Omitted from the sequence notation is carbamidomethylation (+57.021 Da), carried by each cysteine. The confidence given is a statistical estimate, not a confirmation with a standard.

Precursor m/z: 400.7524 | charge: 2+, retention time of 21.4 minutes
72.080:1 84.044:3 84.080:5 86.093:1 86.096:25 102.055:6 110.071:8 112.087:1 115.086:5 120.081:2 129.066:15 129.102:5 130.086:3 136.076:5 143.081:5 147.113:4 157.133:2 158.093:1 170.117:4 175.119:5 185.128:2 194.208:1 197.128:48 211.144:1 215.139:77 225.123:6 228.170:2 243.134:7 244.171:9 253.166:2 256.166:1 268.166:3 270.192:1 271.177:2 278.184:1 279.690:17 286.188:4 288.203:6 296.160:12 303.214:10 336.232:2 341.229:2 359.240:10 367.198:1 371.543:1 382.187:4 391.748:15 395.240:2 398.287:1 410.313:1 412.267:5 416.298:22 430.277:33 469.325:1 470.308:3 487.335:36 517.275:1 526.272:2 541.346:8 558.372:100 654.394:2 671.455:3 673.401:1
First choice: EIAALRK, 50% / ELAALRK, 50%
These differ only by I and L, which have the same mass.
Peak assignments (best match):
147.11: y1
303.21: y2
416.30: y3
487.34: y4
244.17: y4(2+)
558.37: y5
279.69: y5(2+)
671.46: y6
336.23: y6(2+)
243.13: b2
654.39: b6
129.10: y1-H2O
130.09: y1-NH3
286.19: y2-NH3
398.29: y3-H2O
469.33: y4-H2O
470.31: y4-NH3
541.35: y5-NH3
271.18: y5-NH3(2+)
225.12: b2-H2O
296.16: b3-H2O
367.20: b4-H2O
102.06: a1
215.14: a2
391.75: precursor-H2O(2+)
115.09: internal AA-CO
143.08: internal AA
157.13: internal IA-CO
185.13: internal IA
256.17: internal IAA
270.19: internal LR
341.23: internal ALR
412.27: internal AALR
84.04: imm. E-H2O
84.08: imm. K-NH3
86.10: imm. L/I
112.09: imm. R-NH3

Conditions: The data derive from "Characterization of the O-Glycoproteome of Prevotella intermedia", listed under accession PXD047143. The biological source of the sample is Prevotella intermedia ATCC 25611 = DSM 20706. Prevotella intermedia was fractionated into membrane, soluble, detergent-extracted inner membrane and outer membrane vesicle samples to characterise its O-glycoproteome. Some membrane and vesicle samples were partially deglycosylated with trifluoromethanesulfonic acid. Proteins were separated by SDS-PAGE into 12 gel segments, digested and analysed by LC-MS/MS. Sample details: strain: ATCC 25611. Digestion: trypsin. Analysis was carried out on Orbitrap Fusion Lumos.